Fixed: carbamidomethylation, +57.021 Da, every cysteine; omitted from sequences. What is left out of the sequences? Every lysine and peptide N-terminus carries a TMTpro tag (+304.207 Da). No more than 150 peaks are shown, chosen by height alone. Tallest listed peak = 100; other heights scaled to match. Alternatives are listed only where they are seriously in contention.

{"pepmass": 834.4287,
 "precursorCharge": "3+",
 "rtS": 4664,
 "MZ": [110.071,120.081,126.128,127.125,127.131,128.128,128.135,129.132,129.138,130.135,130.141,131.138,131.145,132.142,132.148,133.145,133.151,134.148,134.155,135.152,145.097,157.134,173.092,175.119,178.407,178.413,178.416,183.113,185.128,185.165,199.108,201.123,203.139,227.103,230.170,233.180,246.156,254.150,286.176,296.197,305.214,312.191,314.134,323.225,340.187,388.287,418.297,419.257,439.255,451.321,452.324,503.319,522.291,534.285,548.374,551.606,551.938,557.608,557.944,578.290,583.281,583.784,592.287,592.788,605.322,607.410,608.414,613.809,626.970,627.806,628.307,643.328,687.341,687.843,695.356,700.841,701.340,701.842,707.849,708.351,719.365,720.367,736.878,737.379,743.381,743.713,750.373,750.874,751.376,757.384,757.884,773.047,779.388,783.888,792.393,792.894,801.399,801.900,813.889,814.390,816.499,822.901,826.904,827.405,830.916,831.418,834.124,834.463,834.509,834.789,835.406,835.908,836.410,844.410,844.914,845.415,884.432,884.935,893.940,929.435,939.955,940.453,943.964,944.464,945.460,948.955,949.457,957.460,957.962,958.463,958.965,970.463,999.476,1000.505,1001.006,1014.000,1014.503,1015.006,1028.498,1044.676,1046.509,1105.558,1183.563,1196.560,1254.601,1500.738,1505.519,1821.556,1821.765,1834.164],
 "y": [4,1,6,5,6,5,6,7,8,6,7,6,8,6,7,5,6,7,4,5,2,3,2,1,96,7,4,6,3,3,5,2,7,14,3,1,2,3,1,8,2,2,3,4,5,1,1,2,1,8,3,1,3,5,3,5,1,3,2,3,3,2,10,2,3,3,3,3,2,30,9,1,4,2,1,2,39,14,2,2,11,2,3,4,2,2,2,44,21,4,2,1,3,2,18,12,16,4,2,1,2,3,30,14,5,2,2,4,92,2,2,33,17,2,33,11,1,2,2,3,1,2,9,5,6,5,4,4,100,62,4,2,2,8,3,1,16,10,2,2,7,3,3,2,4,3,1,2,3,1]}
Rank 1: NDANPETHAFVTSPEIVTALA (confidence 90%)
Elemental formula: C104[13C]7H174N26[15N]2O37 | Error: -5.1 ppm | Intensity explained: 59% | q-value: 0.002 | From protein: Aconitate hydratase, mitochondrial (ACO2, Q99798) | Species: Homo sapiens | Measured neutral mass: 2500.264 Da | Order taken from the database: P5-E6, P14-E15, V17-A19, L20-A21
Labelled peaks: 110.071: Imm-H | 120.081: Imm-F | 126.128: reporter | 127.125: reporter | 127.131: reporter | 128.128: reporter | 128.135: reporter | 129.132: reporter | 129.138: reporter | 130.135: reporter | 130.141: reporter | 131.138: reporter | 131.145: reporter | 132.142: reporter | 132.148: reporter | 133.145: reporter | 133.151: reporter | 134.148: reporter | 134.155: reporter | 135.152: reporter | 145.097: TA-28 internal | 173.092: TA internal | 183.113: VT-18 internal | 185.128: y2-18 | 199.108: PE-28 internal | 201.123: VT internal | 203.139: y2 | 227.103: PE internal | 286.176: TAL internal | 305.214: tag ion | 314.134: SPE internal | 340.187: PEI internal | 419.257: b1 | 439.255: PEIV internal | 534.285: b2 | 583.281: b8-18(2+) | 583.784: b8-18(2+) iso1 | 592.287: b8(2+) | 592.788: b8(2+) iso1 | 605.322: b3 | 627.806: b9(2+) | 628.307: b9(2+) iso1 | 701.340: b10(2+) | 701.842: b10(2+) iso1 | 719.365: b4 | 720.367: b4 iso1 | 750.874: b11(2+) | 751.376: b11(2+) iso1 | 792.393: b12-18(2+) | 792.894: b12-18(2+) iso1 | 801.399: b12(2+) | 801.900: b12(2+) iso1 | 844.914: b13(2+) | 845.415: b13(2+) iso1 | 884.432: b14-18(2+) | 884.935: b14-17(2+) | 945.460: b6 | 948.955: b15-18(2+) | 949.457: b15-18(2+) iso1 | 957.962: b15(2+) | 958.463: b15(2+) iso1 | 958.965: b15(2+) iso2 | 1014.503: b16(2+) | 1015.006: b16(2+) iso1 | 1028.498: b7-18 | 1046.509: b7 | 1105.558: b18-18(2+) | 1183.563: b8 | 1254.601: b9 | 1500.738: b11

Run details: Sample: Homo sapiens. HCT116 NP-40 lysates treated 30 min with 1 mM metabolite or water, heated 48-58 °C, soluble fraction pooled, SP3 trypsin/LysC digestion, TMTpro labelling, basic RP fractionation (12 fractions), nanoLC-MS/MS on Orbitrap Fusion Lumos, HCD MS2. Experimental condition: strain: HCT116; material: cell lysate; extract: soluble fraction after 48-58 °C heat gradient; multiplexed treatments: water control, O-acetyl-ADP-ribose, ADP-ribose, nicotinamide, NAD, AMP (1 mM each). Digestion was done with trypsin. MS instrument: Orbitrap Fusion Lumos | fragmentation: HCD.